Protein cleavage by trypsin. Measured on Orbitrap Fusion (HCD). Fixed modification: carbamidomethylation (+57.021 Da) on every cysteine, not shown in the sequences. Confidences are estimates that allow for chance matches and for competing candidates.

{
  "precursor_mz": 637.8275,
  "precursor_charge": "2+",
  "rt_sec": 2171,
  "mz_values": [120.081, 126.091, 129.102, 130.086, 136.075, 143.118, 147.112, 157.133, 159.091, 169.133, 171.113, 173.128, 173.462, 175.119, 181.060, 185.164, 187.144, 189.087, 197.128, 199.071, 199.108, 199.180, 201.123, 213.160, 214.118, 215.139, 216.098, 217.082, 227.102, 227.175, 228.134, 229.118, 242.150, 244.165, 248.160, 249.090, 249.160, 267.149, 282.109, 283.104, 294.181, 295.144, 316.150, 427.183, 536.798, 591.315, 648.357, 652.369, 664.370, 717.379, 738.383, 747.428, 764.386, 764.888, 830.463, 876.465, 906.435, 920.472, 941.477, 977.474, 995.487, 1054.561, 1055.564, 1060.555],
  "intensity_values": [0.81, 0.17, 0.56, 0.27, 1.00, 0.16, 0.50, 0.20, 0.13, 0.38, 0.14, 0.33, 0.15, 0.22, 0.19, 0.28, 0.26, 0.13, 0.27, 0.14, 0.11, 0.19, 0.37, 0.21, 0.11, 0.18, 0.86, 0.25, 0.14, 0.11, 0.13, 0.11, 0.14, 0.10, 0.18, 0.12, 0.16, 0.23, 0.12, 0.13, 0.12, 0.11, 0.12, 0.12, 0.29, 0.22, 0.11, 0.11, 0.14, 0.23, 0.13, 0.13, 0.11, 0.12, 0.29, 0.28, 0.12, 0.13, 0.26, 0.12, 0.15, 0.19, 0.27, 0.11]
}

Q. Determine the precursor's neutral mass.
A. From (m/z − 1.00728) × 2 we get 1273.640 Da.

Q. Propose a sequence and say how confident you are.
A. DSPVEVTLADTK
Certainty: 0.99
Other contenders: -

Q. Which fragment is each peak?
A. y1 +K 147.11, y2 +T 248.16, y6 648.36, y7 +V 747.43, y8 +E 876.47, y10(2+) +PV 536.80, y1-18 129.10, y1-17 130.09, y10-17 1055.56, b3-18 282.11

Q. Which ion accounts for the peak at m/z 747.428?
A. The identity of the m/z 747.428 peak is y7: the last 7 residues (VTLADTK), charge 1+.

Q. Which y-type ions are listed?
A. y1, y2, y6, y7, y8 and y10.

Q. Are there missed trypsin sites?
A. No site was missed.

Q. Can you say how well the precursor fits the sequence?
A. Referenced to the computed m/z of 637.8274, the error is +0.2 ppm.